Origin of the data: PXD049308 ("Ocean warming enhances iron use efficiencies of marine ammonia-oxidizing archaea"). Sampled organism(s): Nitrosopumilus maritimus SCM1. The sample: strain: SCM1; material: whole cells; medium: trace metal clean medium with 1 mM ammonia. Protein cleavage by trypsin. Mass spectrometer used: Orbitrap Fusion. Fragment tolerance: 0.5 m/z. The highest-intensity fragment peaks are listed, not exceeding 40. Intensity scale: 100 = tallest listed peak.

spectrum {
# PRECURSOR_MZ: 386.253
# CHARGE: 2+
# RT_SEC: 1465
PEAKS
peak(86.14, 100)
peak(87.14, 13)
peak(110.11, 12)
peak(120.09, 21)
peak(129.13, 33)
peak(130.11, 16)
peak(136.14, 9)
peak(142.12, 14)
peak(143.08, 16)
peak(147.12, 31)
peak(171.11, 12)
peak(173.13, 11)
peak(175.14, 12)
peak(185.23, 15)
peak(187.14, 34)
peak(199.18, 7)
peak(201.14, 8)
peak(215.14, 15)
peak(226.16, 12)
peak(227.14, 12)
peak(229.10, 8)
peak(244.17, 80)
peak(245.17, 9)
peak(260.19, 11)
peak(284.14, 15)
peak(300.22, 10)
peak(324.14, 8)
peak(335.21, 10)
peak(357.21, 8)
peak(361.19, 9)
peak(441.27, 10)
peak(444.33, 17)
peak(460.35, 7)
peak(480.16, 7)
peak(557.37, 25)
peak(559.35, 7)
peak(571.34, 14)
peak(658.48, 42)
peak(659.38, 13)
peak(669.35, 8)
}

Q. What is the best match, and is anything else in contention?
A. ITISLPK
Conf.: 0.99

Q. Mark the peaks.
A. y1-H2O at 129.13, y1 at 147.12, a2 at 187.14, b2 at 215.14, y2-H2O at 226.16, y2-NH3 at 227.14, y2 at 244.17, a3 at 300.22, y3 at 357.21, y4 at 444.33, y5 at 557.37, y6 at 658.48, y6 13C at 659.38

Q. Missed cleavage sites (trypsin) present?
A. Zero.

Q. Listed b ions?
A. b2.

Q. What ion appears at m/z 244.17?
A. At m/z 244.17 the ion is y2, which denotes the last 2 residues (PK), charge 1+.

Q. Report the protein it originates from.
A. Histidine kinase (Nmar_1440, A9A3S4), residues 418 to 424.